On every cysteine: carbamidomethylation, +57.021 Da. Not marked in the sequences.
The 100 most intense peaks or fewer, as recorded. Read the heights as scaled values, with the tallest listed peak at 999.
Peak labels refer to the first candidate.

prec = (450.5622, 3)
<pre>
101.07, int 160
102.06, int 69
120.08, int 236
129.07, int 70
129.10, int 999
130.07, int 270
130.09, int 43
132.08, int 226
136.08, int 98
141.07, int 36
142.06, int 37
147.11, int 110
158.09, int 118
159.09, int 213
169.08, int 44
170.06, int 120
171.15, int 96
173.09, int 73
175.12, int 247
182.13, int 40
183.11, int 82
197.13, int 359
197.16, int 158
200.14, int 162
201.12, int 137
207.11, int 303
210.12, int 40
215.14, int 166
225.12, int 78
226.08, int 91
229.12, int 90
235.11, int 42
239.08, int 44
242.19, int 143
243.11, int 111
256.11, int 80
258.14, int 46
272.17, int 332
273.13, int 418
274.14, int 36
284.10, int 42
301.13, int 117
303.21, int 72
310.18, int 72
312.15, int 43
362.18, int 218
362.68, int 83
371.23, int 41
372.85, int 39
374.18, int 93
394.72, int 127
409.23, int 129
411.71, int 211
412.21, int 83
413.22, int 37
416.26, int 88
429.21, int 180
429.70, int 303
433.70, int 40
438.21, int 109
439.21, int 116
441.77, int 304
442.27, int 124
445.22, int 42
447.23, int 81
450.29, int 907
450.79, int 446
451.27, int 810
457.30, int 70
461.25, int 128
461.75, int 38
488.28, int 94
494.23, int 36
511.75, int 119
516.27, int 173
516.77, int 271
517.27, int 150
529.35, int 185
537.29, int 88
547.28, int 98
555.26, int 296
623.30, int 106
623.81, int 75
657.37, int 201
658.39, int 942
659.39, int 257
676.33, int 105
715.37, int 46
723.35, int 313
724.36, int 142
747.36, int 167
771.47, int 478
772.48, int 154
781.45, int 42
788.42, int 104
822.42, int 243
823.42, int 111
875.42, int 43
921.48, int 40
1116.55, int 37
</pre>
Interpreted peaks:
* 175.12 = y(1)
* 272.17 = y(2)
* 409.23 = y(3)
* 537.29 = y(4)
* 723.35 = y(6)
* 362.18 = y(6)++
* 822.42 = y(7)
* 411.71 = y(7)++
* 921.48 = y(8)
* 461.25 = y(8)++
* 301.13 = b(2)
* 158.09 = y(1)-NH3
* 516.27 = y(9)-H2O++
* 516.77 = y(9)-NH3++
* 284.10 = b(2)-NH3
* 273.13 = a(2)
* 101.07 = imm. Q
* 102.06 = imm. E
* 159.09 = imm. W
* 274.14 = a(2) iso1
* 362.68 = y(6)++ iso1
* 412.21 = y(7)++ iso1
* 461.75 = y(8)++ iso1
* 517.27 = y(9)-NH3++ iso1
* 724.36 = y(6) iso1
* 823.42 = y(7) iso1
Possible identities:
#1 NWQVVGEQHPR [0.99]
Error: +0.8 ppm
Intensity explained: 25%
Backbone bonds with an ion: 8 of 10
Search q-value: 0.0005
From protein: Gelsolin-like domain-containing protein (PSYICH_LOCUS4368, A0A9P0G7W8)
Protein positions: 406-416
Measured neutral mass: 1348.665 Da
Order not shown by the fragments: N1-W2, G6-E7
Another precursor seems to contribute: ELSFQAEEDRK, 3+, precursor 451.22. Ions: y(1) 147.11, y(2) 303.21, y(4) 547.28, b(6) 676.33, y(6) 747.36, y(7) 875.42

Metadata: The origin of the sample is Psylliodes chrysocephalus. Recorded for this sample: material: whole body, adult females (pool of 4). The digest was prepared with trypsin. The spectra come from Q Exactive, and fragmentation was by HCD.